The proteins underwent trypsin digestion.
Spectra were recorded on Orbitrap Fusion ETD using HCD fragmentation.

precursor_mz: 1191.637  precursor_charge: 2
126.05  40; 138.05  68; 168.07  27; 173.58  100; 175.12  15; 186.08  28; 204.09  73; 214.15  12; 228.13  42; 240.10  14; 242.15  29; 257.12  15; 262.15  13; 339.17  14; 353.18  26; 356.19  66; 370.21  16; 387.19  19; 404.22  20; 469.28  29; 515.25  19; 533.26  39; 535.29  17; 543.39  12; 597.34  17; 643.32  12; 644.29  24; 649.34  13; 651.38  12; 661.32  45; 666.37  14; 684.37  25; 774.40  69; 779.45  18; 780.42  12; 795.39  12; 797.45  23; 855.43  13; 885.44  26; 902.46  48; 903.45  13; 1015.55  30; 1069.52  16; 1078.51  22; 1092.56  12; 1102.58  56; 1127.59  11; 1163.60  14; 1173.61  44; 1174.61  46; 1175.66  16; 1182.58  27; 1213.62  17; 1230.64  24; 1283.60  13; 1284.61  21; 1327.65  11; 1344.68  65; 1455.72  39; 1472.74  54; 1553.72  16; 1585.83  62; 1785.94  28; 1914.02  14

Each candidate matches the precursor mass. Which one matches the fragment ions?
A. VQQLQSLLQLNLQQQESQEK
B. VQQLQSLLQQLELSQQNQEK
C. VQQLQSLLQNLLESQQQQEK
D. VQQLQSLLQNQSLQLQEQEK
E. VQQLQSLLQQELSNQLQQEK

D, peptide VQQLQSLLQNQSLQLQEQEK. Looking at matched b and y ions, we get 12 for A, 12 for B, 13 for C, 19 for D and 12 for E.

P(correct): 0.99
Peak assignments:
QL-28 internal: 214.15
b2: 228.13
QL internal: 242.15
QQ internal: 257.12
b3-17: 339.17
b3: 356.19
QQL internal: 370.21
y3-17: 387.19
y3: 404.22
b4: 469.28
y4-18: 515.25
y4: 533.26
b5: 597.34
y5-17: 644.29
y5: 661.32
b6-18: 666.37
b6: 684.37
y6: 774.40
b7-18: 779.45
b7-17: 780.42
b7: 797.45
y7-17: 885.44
y7: 902.46
y8: 1015.55
y9: 1102.58
y10-17: 1213.62
y10: 1230.64
y11-17: 1327.65
y11: 1344.68
y12-17: 1455.72
y12: 1472.74
y13: 1585.83
y15: 1785.94
y16: 1914.02